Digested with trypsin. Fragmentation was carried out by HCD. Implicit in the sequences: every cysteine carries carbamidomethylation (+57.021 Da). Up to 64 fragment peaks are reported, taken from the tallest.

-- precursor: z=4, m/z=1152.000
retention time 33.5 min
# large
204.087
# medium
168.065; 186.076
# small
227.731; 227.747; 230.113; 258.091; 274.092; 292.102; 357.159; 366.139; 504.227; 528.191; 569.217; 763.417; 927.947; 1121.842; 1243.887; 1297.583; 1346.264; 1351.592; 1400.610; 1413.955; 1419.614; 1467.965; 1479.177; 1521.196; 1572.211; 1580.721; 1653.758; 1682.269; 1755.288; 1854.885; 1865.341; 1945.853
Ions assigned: no ion series assigned
Peptide call: none found
Measured neutral mass: 4603.971 Da